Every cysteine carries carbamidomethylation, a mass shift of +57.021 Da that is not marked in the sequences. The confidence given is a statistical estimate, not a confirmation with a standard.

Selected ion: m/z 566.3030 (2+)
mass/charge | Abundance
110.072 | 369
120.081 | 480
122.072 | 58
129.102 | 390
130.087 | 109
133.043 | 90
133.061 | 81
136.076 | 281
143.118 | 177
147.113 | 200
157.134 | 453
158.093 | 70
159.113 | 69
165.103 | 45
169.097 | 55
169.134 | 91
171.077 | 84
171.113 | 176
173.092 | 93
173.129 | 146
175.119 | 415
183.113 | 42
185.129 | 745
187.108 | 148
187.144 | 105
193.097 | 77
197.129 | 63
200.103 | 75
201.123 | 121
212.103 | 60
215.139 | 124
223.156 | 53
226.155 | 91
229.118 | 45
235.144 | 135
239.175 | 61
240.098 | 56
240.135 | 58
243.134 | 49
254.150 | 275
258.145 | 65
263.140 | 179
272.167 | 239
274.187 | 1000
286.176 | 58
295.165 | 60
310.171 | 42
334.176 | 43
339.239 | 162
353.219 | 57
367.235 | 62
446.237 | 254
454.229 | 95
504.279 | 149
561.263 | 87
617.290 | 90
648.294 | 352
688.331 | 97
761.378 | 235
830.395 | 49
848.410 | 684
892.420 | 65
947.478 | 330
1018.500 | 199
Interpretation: IAVSLSN(deam)GDVR
Match confidence: 0.99
Other candidates: none
Mods: deamidation on N7 | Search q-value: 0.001 | Measured neutral mass: 1130.591 Da
Annotated peaks:
y2 274.187
b2 185.129
y8 848.410
a2 157.134
y1 175.119
y6 648.294
y9 947.478
y4 446.237
y7 761.378
int AV-CO 143.118
int AV 171.113
int VS 187.108
int SL-CO 173.129
int SL 201.123
y5 561.263
y1-NH3 158.093
int VS-CO 159.113
int AVS 258.145
int AVS-H2O 240.135
b4-H2O 353.219
int VS-H2O 169.097
y8-H2O 830.395
int SL-H2O 183.113

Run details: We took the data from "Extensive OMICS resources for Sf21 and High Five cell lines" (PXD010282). The study covers Spodoptera frugiperda and Trichoplusia ni. The sample: strain: Sf21; material: cells; extract: tryptic peptides, high pH reversed-phase prefractionated; method: MaxQuant Andromeda peak list, HCD FTMS. Proteins were digested with trypsin. Fragment peaks have been charge-reduced to 1+ wherever their charge could be determined.